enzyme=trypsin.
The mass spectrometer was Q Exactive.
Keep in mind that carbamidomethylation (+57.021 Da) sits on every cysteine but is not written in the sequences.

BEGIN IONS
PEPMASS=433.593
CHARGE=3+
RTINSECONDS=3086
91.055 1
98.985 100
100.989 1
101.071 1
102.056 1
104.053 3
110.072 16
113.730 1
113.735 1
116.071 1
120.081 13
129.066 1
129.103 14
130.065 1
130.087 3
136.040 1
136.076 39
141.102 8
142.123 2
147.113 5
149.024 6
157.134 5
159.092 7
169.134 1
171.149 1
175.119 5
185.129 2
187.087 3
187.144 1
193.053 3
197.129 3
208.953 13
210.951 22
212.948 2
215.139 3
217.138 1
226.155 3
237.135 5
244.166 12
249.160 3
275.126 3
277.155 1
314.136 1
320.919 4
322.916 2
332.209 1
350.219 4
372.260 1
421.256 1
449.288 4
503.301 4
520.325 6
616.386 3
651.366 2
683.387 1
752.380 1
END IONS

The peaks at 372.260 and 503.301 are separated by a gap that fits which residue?
gap=131.041; residue=methionine (M); residue mass=131.040

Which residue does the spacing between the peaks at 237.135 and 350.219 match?
Spacing 113.084 -> leucine or isoleucine (L/I), residue mass 113.084.

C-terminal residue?
K, lysine.

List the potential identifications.
* HVLVAYIMKPK: near certain, 99%

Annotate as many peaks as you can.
[(104.053, "imm. M"), (110.072, "imm. H"), (129.103, "y1-H2O+"), (130.087, "y1-NH3+"), (136.076, "imm. Y"), (147.113, "y1+"), (226.155, "y2-H2O+"), (237.135, "b2+"), (244.166, "y2+"), (332.209, "b3-H2O+"), (350.219, "b3+"), (372.260, "y3+"), (449.288, "b4+"), (503.301, "y4+"), (520.325, "b5+"), (616.386, "y5+"), (683.387, "b6+")]

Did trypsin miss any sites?
No site was missed.

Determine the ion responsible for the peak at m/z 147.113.
It is y1+ at m/z 147.113: the last residue (K), charge 1+.

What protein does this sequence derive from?
ribulose-bisphosphate carboxylase (rbcL, A0A1Q9DR79, Symbiodinium microadriaticum), residues 350 to 360 (not unique: other genes encoding it, 2).

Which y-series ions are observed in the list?
y1, y2, y3, y4 and y5.